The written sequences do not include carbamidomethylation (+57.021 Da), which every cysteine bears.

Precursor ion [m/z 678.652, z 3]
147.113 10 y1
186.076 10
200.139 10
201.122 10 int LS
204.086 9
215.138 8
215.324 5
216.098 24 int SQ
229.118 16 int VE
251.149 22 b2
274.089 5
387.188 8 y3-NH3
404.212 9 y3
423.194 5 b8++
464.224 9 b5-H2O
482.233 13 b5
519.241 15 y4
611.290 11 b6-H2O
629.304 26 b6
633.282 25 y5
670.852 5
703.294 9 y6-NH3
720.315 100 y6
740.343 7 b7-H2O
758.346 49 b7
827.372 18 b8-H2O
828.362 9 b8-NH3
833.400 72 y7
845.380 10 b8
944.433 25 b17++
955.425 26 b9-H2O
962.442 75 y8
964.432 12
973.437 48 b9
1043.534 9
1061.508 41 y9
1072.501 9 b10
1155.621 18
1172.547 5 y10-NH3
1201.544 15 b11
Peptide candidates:
* IHSGSFQ(+0.98)SQVELSNDQEK - confident
Chemical formula: C85H132N24O34
Share of listed intensity explained: 89%
Protein: Apolipoprotein B-100 (APOB, P04114)
Residues: 3639-3656

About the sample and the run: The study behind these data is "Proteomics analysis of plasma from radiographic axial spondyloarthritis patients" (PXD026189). Species of origin: Homo sapiens. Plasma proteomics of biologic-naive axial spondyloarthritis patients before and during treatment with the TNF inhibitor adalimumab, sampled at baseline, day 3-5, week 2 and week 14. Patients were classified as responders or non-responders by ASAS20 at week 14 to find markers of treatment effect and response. Sample details: material: depleted plasma; time: baseline; treatment: none (pre-treatment); clinical group: axial spondyloarthritis, non-responder. Protease used: trypsin. The instrument used was Q Exactive HF.